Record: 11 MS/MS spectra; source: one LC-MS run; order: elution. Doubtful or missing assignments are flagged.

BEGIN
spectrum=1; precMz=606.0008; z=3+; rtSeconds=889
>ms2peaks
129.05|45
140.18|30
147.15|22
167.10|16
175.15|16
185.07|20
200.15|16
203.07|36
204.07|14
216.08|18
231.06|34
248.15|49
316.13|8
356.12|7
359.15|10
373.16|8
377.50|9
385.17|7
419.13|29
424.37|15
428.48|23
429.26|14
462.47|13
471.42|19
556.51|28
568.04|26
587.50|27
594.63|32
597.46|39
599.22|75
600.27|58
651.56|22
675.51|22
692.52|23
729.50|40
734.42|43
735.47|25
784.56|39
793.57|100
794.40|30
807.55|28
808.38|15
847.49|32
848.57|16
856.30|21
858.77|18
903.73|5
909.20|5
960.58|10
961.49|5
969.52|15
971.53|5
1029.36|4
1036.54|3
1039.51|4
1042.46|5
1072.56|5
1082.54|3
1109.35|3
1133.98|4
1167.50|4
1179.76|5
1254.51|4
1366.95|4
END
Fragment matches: 147.15 is y1 +K, 419.13 is y4 +SKG, 734.42 is y7 +SDI, 847.49 is y8 +L, 424.37 is y8^2, 960.58 is y9 +L, 729.50 is y14^2, 793.57 is y15^2 +Q, 231.06 is b2 +TE, 359.15 is b3 +Q, 856.30 is b8, 428.48 is b8^2, 969.52 is b9 +L, 1082.54 is b10 +L, 129.05 is y1-18, 784.56 is y15-18^2, 203.07 is a2, 735.47 is y7+i, 848.57 is y8+i, 961.49 is y9+i
Peptide: TEQAGR[Dimethyl]NALLSDISKGK
Match confidence: fair, 80%
Could also be: anything else - speculative, 20%

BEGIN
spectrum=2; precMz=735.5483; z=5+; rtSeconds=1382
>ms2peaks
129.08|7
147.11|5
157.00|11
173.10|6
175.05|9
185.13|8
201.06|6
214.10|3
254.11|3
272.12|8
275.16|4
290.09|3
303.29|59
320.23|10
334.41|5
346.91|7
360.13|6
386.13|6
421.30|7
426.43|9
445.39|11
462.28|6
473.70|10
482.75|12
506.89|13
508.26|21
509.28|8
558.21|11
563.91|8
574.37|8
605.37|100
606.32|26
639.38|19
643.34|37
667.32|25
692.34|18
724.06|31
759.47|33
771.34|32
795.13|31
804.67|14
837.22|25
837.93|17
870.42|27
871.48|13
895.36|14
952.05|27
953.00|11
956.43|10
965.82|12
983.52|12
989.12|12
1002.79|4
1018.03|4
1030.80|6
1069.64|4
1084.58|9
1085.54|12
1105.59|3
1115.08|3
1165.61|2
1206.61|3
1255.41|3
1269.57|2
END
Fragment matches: 175.05 is y1 +R, 421.30 is y3 +FV, 508.26 is y4 +S, 605.37 is y5 +P, 303.29 is y5^2, 692.34 is y6 +S, 346.91 is y6^2, 1165.61 is y11, 320.23 is b2 +YR, 334.41 is b5^2 +PLH, 462.28 is b8^2 +NAA, 574.37 is b10^2 +SH, 724.06 is b13^2 +EGL, 759.47 is b14^2 +A, 795.13 is b15^2 +A, 157.00 is y1-18, 1105.59 is y22-18^2, 952.05 is b19-98^2, 804.67 is b24-98^3, 667.32 is b5 or b12^2, 509.28 is y4+i, 606.32 is y5+i
Peptide: YRPLHNAASHEGLAATSGS[Phospho]PPRSAPSSDSSPSFVR
Match confidence: tentative, 55%
Could also be: YRPLHNAASHEGLAAT[Phospho]SGSPPRSAPSSDSSPSFVR - speculative, 30%; YRPLHNAASHEGLAATS[Phospho]GSPPRSAPSSDSSPSFVR - speculative, 5%
The peaks do not settle the modification site.

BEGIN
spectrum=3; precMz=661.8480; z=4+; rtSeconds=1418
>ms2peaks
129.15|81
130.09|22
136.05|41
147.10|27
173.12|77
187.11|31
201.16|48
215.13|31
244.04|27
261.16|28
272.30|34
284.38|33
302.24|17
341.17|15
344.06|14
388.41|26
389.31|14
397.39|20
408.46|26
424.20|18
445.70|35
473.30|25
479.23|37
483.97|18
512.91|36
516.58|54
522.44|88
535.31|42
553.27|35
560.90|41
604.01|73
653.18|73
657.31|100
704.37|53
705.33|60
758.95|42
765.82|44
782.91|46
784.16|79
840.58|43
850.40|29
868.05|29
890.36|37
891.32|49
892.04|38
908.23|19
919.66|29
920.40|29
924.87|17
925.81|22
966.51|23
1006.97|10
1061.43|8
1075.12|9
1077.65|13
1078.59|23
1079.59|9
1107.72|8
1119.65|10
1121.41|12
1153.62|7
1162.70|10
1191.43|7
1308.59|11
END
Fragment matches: 147.10 is y1 +K, 261.16 is y2 +N, 424.20 is y3 +Y, 553.27 is y4 +E, 1078.59 is y9, 1308.59 is y11 +TE, 604.01 is b10^2, 445.70 is b11^3 +Q, 782.91 is b13^2 +TE, 522.44 is b13^3, 868.05 is b15^2 +LG, 924.87 is b16^2 +N, 1191.43 is b20^2, 129.15 is y1-18, 244.04 is y2-17, 1061.43 is y9-17, 908.23 is y15^2 or y7, 136.05 is immonium Y, 1079.59 is y9+i
Peptide: TRAELTRLQHQTELGNQLEYNK picked at isotope +2
Match confidence: good, 90%
Could also be: TRAELTRLQHQTELGN[Deamidated]QLEYNK picked at isotope +1 - speculative, 5%
Deamidation and a 13C precursor both add about 1 Da.

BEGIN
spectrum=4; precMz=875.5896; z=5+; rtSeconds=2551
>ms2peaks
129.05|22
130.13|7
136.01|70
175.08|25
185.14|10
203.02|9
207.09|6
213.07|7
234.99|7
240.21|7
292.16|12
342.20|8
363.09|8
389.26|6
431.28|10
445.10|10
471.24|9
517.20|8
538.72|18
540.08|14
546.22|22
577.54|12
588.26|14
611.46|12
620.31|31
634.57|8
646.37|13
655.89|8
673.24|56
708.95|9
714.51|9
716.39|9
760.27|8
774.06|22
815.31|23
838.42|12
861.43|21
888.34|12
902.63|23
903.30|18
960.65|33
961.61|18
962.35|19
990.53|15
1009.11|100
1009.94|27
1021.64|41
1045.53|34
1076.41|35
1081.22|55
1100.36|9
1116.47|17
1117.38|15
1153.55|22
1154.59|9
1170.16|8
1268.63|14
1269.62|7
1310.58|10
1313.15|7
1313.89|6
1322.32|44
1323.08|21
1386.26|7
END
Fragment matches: 175.08 is y1 +R, 389.26 is y3 +TI, 517.20 is y4 +K, 646.37 is y5 +E, 861.43 is y7 +SQ, 431.28 is y7^2, 990.53 is y8 +E, 1153.55 is y9 +Y, 1268.63 is y10 +D, 716.39 is y11^2 +Y, 774.06 is y12^2 +D, 838.42 is y13^2 +E, 960.65 is y15^2 +DE, 1009.11 is y16^2 +P, 1081.22 is y18^2 +GS, 1116.47 is y19^2 +A, 1322.32 is y23^2, 1386.26 is y24^2 +K, 1021.64 is y26^3 +YQ, 1045.53 is y27^3 +A, 203.02 is b2 +DS, 445.10 is b5 +GGK, 546.22 is b6 +T, 815.31 is b9 +PGD, 962.35 is b10 +F, 1076.41 is b11 +N, 538.72 is b11^2, 620.31 is b12^2 +Y, 1310.58 is b13 +A, 655.89 is b13^2, 714.51 is b20^3, 1313.15 is y23-18^2, 136.01 is immonium Y, 1154.59 is y9+i, 1269.62 is y10+i
Peptide: DSGGKTPGDFNYAYQKPENAAGSPDEEDYDYESQEKTIR picked at isotope +2
Match confidence: firm, 98%

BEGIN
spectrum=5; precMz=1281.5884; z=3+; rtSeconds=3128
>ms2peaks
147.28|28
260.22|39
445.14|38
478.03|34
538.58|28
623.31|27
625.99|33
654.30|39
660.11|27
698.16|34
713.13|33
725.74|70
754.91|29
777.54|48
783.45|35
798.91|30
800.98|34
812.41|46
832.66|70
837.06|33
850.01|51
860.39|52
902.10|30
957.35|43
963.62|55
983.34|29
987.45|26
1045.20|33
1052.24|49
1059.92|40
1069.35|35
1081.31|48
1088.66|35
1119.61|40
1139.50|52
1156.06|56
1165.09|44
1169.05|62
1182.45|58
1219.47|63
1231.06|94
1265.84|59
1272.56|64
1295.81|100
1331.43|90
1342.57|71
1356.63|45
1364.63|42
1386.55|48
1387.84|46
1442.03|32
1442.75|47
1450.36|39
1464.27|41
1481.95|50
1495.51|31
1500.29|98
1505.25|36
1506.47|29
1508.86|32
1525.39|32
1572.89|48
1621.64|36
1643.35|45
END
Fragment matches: 147.28 is y1 +K, 260.22 is y2 +I, 783.45 is y7, 1052.24 is y20^2, 1295.81 is y25^2, 1331.43 is y26^2 +A, 1387.84 is y27^2 +I, 698.16 is b7, 1069.35 is b10 +IEE, 1182.45 is b11 +I
Peptide: SASSYSDIEEIATPDSSAPSSPKLQHGSTETAS[Phospho]PSIK
Match confidence: speculative, 25%
Could also be: SASSYSDIEEIATPDSSAPSSPKLQHGSTETASPS[Phospho]IK - speculative, 10%; anything else - fair, 65%
The peaks do not settle the modification site.

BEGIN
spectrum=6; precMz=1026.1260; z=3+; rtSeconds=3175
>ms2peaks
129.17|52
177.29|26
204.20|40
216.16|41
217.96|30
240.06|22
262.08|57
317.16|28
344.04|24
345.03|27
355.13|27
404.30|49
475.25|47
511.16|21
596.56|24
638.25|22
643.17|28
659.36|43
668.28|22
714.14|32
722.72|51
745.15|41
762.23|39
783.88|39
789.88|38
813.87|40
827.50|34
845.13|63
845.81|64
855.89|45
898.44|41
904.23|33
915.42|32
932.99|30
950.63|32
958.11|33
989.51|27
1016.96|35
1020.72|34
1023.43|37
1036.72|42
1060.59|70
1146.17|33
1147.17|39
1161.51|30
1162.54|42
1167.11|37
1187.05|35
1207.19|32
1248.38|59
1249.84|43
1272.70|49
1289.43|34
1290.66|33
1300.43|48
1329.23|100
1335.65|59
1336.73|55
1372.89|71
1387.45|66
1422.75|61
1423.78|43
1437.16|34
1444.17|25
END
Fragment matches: 204.20 is y2 +GK, 317.16 is y3 +L, 404.30 is y4 +S, 475.25 is y5 +A, 659.36 is y7 +AL, 1060.59 is y11, 1161.51 is y12 +T, 1335.65 is y14 +SS, 668.28 is y14^2, 1422.75 is y15 +S, 845.81 is y18^2 +PGL, 216.16 is b2 +SQ, 344.04 is b3 +Q, 511.16 is b4 +S[Phospho], 1387.45 is b13, 1437.16 is b29^2, 1336.73 is y14+i, 1423.78 is y15+i
Peptide: SQQS[Phospho]SARTSGSDDPGLSSSTDSAQALASLGK
Match confidence: tentative, 40%
Could also be: SQQSSARTSGS[Phospho]DDPGLSSSTDSAQALASLGK - speculative, 25%; SQQSS[Phospho]ARTSGSDDPGLSSSTDSAQALASLGK - speculative, 15%; SQQSSARTS[Phospho]GSDDPGLSSSTDSAQALASLGK - speculative, 10%
The peaks do not settle the modification site.

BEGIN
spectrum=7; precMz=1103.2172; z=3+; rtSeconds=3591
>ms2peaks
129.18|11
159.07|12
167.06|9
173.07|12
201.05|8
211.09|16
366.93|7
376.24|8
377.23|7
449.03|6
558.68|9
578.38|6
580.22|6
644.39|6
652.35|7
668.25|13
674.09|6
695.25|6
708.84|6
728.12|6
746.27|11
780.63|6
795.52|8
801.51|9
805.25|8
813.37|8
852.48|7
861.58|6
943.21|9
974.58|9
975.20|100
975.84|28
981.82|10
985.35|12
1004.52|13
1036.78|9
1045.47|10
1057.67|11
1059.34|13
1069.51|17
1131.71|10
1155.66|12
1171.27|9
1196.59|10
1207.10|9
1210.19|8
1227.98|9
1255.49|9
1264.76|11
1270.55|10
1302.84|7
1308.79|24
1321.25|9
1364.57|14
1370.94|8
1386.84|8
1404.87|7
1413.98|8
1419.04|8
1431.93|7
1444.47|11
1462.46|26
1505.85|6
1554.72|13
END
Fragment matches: 376.24 is y3 +KTK, 1131.71 is y11, 1264.76 is y24^2, 1364.57 is y26^2 +IS, 975.20 is y28^3 +PP, 1069.51 is y31^3 +VPS, 201.05 is b2 +TV, 1004.52 is b10, 644.39 is b13^2 +ALV, 708.84 is b14^2 +E, 1045.47 is b20^2, 129.18 is y1-18, 1207.10 is y23-18^2, 1057.67 is b11-18, 173.07 is a2
Peptide: TVPSPPISPQALVEGENDEQSSPDQVSAAKTK picked at isotope +1
Match confidence: fair, 75%
Could also be: TVPSPPISPQALVEGEN[Deamidated]DEQSSPDQVSAAKTK - speculative, 10%; anything else - speculative, 15%
Deamidation and a 13C precursor both add about 1 Da.

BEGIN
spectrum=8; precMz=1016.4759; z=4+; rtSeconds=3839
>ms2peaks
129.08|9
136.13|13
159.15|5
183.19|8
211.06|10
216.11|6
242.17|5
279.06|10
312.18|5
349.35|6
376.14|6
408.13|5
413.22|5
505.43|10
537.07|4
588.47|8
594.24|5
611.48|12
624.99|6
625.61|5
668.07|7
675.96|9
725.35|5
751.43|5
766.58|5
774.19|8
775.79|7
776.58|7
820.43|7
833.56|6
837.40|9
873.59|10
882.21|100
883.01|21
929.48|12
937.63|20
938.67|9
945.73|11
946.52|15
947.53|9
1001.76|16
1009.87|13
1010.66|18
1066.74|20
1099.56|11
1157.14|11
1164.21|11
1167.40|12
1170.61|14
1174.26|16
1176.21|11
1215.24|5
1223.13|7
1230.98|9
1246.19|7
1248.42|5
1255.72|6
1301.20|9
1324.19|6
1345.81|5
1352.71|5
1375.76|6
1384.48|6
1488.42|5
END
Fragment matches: 349.35 is y6^2, 1009.87 is y9 +AIK, 505.43 is y9^2, 611.48 is y11^2 +PD, 675.96 is y12^2 +E, 833.56 is y15^2 +DTV, 882.21 is y16^2 +P, 1066.74 is y19^2 +LQQ, 1174.26 is y21^2 +SQ, 1230.98 is y22^2 +L, 1157.14 is y31^3, 1176.21 is y32^3 +G, 279.06 is b2 +YD, 408.13 is b3 +E, 537.07 is b4 +E, 594.24 is b5 +G, 837.40 is b8 +GGE, 136.13 is immonium Y
Peptide: YDEEGGGEEDQDYDLSQLQQPDTVEPDAIKPVGIRR picked at isotope +1
Match confidence: tentative, 45%
Could also be: YDEEGGGEEDQDYDLSQLQQ[Deamidated]PDTVEPDAIKPVGIRR - speculative, 35%; YDEEGGGEEDQDYDLSQLQ[Deamidated]QPDTVEPDAIKPVGIRR - speculative, 5%; anything else - speculative, 15%

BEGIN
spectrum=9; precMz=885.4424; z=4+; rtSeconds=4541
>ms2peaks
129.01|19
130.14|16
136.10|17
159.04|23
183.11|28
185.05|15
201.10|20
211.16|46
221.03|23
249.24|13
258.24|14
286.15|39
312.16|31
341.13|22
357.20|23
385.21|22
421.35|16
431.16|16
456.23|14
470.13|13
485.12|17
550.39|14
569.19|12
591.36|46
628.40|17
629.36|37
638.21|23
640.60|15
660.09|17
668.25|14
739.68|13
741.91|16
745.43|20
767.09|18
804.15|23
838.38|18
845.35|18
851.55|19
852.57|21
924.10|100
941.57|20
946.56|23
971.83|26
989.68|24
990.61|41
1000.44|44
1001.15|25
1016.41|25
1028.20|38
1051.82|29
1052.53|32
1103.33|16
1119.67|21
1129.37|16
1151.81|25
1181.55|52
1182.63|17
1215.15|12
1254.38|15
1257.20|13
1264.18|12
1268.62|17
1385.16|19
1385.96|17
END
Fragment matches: 629.36 is y5, 421.35 is y7^2 +PD, 1181.55 is y11, 591.36 is y11^2, 989.68 is y19^2, 1385.16 is y28^2, 924.10 is y28^3, 990.61 is y30^3 +SL, 1028.20 is y31^3 +L, 286.15 is b3 +GDL, 385.21 is b4 +V, 456.23 is b5 +A, 569.19 is b6 +L, 838.38 is b18^2, 971.83 is b21^2 +GPI, 129.01 is y1-18, 357.20 is a4, 628.40 is a7, 1182.63 is y11+i
Peptide: GDLVALSLPSGPGHGDSDGPISLDVPDGAPDPQRTK picked at isotope +1
Match confidence: good, 90%

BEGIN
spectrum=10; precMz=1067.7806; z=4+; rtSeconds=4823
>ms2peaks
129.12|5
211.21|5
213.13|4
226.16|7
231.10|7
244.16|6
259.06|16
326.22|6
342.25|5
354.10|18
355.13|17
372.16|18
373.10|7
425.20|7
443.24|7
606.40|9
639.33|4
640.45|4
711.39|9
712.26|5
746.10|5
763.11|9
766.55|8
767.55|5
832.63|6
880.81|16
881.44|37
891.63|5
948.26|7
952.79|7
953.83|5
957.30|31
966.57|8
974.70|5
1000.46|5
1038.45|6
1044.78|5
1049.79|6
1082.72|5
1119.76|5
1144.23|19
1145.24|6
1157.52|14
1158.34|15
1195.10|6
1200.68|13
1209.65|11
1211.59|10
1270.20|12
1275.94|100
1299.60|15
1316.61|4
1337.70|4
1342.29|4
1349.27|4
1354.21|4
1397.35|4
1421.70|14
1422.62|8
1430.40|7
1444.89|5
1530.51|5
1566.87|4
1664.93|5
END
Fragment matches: 244.16 is y2 +PK, 1211.59 is y11, 606.40 is y11^2, 1421.70 is y13 +PL, 711.39 is y13^2, 1144.23 is y22^2, 763.11 is y22^3, 1430.40 is y27^2, 1530.51 is y29^2 +SL, 1275.94 is y35^3, 1299.60 is y36^3 +A, 259.06 is b2 +EE, 372.16 is b3 +L, 443.24 is b4 +A, 129.12 is y1-18, 226.16 is y2-18, 354.10 is b3-18, 425.20 is b4-18, 231.10 is a2, 1200.68 is y23-18^2 or y33^3, 1422.62 is y13+i
Peptide: EELAPQ[Deamidated]EPQWSLPSKEMPGSLVNGLQPLPAHQENGFSPK
Match confidence: speculative, 25%
Could also be: EELAPQEPQ[Deamidated]WSLPSKEMPGSLVNGLQPLPAHQENGFSPK - speculative, 20%; EELAPQEPQWSLPSKEMPGSLVNGLQPLPAHQENGFSPK picked at isotope +1 - speculative, 20%; EELAPQEPQWSLPSKEMPGSLVN[Deamidated]GLQPLPAHQENGFSPK - speculative, 15%; anything else - speculative, 20%

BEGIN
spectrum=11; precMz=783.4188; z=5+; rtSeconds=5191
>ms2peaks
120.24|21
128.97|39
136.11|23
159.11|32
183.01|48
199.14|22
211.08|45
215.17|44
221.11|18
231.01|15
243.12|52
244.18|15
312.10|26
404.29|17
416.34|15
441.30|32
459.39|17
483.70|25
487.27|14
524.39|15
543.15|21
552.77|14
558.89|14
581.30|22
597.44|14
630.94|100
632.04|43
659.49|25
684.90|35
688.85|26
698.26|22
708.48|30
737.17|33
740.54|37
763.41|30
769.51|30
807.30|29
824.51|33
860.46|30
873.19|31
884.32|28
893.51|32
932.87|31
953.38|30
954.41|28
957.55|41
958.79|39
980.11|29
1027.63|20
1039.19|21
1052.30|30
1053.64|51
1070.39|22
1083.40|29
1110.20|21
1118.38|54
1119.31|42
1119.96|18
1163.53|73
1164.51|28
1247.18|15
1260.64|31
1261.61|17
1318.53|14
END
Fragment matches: 404.29 is y3 +EQK, 737.17 is y6 +AFD, 824.51 is y7 +S, 953.38 is y8 +E, 1163.53 is y10 +PL, 1260.64 is y11 +P, 630.94 is y11^2, 659.49 is y12^2 +G, 543.15 is b5, 1070.39 is b10, 684.90 is b19^3, 1083.40 is b20^2 +L, 1118.38 is b21^2 +A, 807.30 is y7-17, 128.97 is a1 or y1-18, 884.32 is b25^3 or b16^2, 120.24 is immonium F, 1164.51 is y10+i, 1261.61 is y11+i
Peptide: RSTPTPELTSKKPLDDTLALAPLFGPPLESAFDEQK picked at isotope +3
Match confidence: good, 90%

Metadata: organism=Mus musculus. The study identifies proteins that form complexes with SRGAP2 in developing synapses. Experimental condition: strain: Swiss; material: brain synaptic membrane fraction; time: postnatal day 15; extract: co-immunoprecipitation, on-bead tryptic digest. Cleavage enzyme: trypsin. Peptides were fragmented with HCD and the spectra were recorded on Orbitrap Fusion. Fragment masses are of low resolution, good to about 0.5 m/z.